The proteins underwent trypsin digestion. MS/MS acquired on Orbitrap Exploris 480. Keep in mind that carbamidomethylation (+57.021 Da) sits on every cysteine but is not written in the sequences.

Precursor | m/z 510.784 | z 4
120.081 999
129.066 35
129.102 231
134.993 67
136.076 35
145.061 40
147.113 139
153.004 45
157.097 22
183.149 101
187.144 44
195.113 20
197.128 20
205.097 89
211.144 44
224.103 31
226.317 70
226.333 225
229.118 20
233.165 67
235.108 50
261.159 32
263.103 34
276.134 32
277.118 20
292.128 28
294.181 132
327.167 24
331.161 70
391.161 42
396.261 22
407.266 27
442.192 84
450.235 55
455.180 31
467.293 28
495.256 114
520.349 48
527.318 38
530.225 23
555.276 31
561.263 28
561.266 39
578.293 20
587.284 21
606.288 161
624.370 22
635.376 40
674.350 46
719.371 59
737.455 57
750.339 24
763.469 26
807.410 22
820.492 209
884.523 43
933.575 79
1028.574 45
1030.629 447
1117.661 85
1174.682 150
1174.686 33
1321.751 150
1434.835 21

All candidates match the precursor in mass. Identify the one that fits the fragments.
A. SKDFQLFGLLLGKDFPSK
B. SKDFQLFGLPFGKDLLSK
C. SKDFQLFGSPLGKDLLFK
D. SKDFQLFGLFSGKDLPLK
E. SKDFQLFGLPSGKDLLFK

Option C: SKDFQLFGSPLGKDLLFK. Series b and y, matched ions: 8 for A, 8 for B, 17 for C, 8 for D and 14 for E.

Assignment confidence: 99%
Interpreted peaks:
120.08 imm(F)
129.10 y1-H2O
145.06 internal GS
147.11 y1
183.15 internal PL-CO
205.10 internal FG
211.14 internal PL
229.12 internal DL
233.17 internal LF-CO
235.11 internal DF-CO
261.16 internal LF
263.10 internal DF
276.13 internal FQ
292.13 internal FGS
294.18 y2
331.16 b3
391.16 internal DFQ
396.26 internal PLGK
407.27 y3
467.29 y8²⁺
520.35 y4
578.29 a5
606.29 b5
624.37 internal PLGKDL
635.38 y5
719.37 b6
763.47 y6
820.49 y7
933.58 y8
1030.63 y9
1117.66 y10
1174.68 y11
1321.75 y12
1434.84 y13